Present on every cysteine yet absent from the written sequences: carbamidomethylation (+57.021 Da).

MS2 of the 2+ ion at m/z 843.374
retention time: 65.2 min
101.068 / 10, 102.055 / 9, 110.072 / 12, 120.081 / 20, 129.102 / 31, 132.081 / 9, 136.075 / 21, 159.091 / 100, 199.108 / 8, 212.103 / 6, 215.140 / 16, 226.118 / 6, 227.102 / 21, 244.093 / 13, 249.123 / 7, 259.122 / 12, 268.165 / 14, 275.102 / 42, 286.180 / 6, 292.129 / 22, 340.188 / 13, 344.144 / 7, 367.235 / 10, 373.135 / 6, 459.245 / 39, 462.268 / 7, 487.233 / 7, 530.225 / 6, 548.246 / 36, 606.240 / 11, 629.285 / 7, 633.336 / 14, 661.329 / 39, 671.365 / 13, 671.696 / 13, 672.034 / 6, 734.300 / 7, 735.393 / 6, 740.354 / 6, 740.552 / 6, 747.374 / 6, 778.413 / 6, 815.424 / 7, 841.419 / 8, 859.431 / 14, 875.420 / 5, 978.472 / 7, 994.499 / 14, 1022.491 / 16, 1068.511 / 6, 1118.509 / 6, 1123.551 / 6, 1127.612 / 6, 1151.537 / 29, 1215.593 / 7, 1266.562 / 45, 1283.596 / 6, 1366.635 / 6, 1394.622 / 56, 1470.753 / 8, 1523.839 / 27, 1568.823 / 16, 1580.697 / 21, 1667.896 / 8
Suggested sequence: FEDRIPTYEDQWS (99%)
PTMs: none
Calculated monoisotopic mass: 1684.7369 Da
Intensity explained: 53%
Bond coverage: 8 of 12
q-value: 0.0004
From protein: Tight junction protein 1 (Tjp1, P39447)
Taxon: Mus musculus
Neutral mass: 1684.733 Da
Order not shown by the fragments: F1-R4, P6-T7
Fragment assignments: imm E at 102.055, imm F at 120.081, imm Y at 136.075, imm W at 159.091, int(PT) at 199.108, int(DQ) at 244.093, a2 at 249.123, y2 at 292.129, int(EDQ) at 373.135, b4 at 548.246, int(PTYED) at 606.240, a5 at 633.336, b5 at 661.329, int(PTYEDQ) at 734.300, b7-H2O at 841.419, b7 at 859.431, a8 at 994.499, b8 at 1022.491, b9 at 1151.537, b10 at 1266.562, a11 at 1366.635, b11 at 1394.622, b12 at 1580.697

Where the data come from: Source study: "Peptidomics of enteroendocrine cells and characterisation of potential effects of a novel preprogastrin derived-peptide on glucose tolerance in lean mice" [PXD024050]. Source species: Mus musculus. Measurement was carried out with no protease digestion. For these measurements the instrument was Q Exactive.